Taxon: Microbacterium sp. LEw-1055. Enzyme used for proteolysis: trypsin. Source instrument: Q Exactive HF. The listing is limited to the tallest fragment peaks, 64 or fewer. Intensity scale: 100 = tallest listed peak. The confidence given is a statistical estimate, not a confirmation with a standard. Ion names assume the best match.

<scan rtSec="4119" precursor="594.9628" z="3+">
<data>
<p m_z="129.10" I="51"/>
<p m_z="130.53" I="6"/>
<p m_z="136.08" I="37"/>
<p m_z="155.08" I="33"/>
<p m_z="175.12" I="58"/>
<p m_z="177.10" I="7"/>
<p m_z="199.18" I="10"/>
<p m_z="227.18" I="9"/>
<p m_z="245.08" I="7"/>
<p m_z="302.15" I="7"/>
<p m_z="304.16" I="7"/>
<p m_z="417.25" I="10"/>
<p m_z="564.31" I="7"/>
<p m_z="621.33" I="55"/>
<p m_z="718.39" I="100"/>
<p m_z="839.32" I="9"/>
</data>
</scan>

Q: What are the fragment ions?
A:
175.12	y1
304.16	y2
417.25	y3
564.31	y4
621.33	y5
718.39	y6
227.18	b2
199.18	a2
155.08	internal PG
245.08	internal DE
302.15	internal PGF
136.08	imm Y

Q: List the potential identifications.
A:
#1 ILKDEYMGDPGFLER, high, 99%

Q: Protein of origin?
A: non-specific serine/threonine protein kinase (DC432_03965, A0A2T7WVB1, Microbacterium testaceum), residues 43 to 57 (not unique: other genes encoding it, 6).